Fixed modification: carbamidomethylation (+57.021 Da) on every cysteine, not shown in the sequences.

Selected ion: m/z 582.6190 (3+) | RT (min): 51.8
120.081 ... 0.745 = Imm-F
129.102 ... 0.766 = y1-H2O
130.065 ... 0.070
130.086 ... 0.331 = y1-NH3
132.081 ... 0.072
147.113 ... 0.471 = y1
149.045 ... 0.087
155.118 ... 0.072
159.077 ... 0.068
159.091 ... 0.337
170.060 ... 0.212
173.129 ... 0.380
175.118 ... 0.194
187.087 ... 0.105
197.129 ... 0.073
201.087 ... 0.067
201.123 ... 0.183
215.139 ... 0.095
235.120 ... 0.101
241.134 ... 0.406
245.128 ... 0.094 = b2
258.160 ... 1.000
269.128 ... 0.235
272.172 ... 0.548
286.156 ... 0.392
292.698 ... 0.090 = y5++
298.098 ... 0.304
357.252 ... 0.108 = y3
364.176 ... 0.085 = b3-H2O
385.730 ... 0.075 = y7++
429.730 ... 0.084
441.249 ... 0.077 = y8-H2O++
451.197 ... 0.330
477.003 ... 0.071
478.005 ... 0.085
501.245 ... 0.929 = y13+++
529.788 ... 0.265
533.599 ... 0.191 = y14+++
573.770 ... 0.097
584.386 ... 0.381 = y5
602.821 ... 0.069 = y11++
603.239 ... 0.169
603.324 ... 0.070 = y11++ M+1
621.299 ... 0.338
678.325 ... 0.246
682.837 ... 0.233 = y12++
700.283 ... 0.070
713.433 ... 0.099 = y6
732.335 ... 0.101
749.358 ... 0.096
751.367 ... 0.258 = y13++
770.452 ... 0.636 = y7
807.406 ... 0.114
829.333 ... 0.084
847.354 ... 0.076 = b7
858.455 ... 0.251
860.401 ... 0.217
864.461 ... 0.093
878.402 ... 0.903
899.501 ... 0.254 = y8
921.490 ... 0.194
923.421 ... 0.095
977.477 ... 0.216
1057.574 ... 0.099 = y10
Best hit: FPHCFSAEGEARPLK
Match confidence: 0.99
Other possibilities: none
Mods: only the fixed ones; Molecular formula: C78H116N22O22S; Bonds covered: 11 of 14; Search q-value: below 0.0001; Protein: RNA chaperone ProQ (proQ, Q8XCM4); Protein positions: 21-35; Taxon: Escherichia coli; Precursor neutral mass: 1744.835 Da

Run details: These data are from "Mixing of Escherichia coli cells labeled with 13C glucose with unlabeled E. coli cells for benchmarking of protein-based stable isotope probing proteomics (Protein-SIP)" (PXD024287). The sample is from Escherichia coli. Benchmark for protein-based stable isotope probing (Protein-SIP) algorithms. Escherichia coli was grown to near-complete labeling on M9 glucose in which 1% or 10% of the glucose was single-carbon (13C2) or fully labeled (13C1-6) 13C glucose, in triplicate cultures. Labeled cells were then mixed with unlabeled cells at fixed ratios (50% to 99% unlabeled) to test quantification of partial labeling. Enzyme: trypsin. The spectra come from Q Exactive Plus, and fragmentation was by HCD.